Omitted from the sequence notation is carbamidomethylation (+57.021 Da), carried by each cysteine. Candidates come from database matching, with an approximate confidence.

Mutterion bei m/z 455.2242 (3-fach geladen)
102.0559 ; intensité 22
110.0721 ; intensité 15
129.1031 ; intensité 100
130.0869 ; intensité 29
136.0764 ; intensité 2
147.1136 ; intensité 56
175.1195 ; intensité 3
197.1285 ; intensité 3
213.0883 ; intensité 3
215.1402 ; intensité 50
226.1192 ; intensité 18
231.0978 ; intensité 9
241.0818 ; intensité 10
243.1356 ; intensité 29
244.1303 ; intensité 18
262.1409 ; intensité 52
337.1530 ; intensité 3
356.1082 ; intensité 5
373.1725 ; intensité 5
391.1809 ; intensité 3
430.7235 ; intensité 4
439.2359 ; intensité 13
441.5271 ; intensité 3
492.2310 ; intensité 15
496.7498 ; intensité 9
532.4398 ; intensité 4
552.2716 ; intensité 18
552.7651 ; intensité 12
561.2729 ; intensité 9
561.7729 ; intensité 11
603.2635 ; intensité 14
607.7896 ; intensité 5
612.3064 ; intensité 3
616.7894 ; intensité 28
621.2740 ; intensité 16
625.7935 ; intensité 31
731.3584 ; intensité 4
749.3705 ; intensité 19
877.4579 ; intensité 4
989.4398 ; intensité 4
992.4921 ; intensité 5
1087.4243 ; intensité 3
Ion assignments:
147.1136,y1
262.1409,y2
391.1809,y3
492.2310,y4
621.2740,y5
749.3705,y6
877.4579,y7
439.2359,y7²⁺
992.4921,y8
496.7498,y8²⁺
561.2729,y9²⁺
625.7935,y10²⁺
243.1356,b2
129.1031,y1-H2O
130.0869,y1-NH3
244.1303,y2-H2O
373.1725,y3-H2O
603.2635,y5-H2O
731.3584,y6-H2O
430.7235,y7-NH3²⁺
552.2716,y9-H2O²⁺
616.7894,y10-H2O²⁺
215.1402,a2
213.0883,int. ET-H2O
231.0978,int. ET
102.0559,Imm-E
561.7729,y9²⁺ 13C
Assignment: IEEDKKETEDK
Estimated confidence: 99%
Next best: none found
Modifications: none; Elemental formula: C56H94N14O25; Calculated mass: 1362.6515 Da; Mass error: -0.5 ppm; Matched intensity: 86%; Bond coverage: 10 of 10; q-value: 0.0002; Species: Homo sapiens; Precursor neutral mass: 1362.651 Da; Order not shown by the fragments: none

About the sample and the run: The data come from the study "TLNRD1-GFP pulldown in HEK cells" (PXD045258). The sample comes from Homo sapiens. Experimental condition: strain: HEK293T; material: cell lysate; genotype: transient expression of GFP; treatment: GFP bait (control); medium: DMEM with 10% fetal bovine serum; extract: GFP-Trap pulldown. enzyme=trypsin. Run on Orbitrap Fusion Lumos, fragmented with HCD.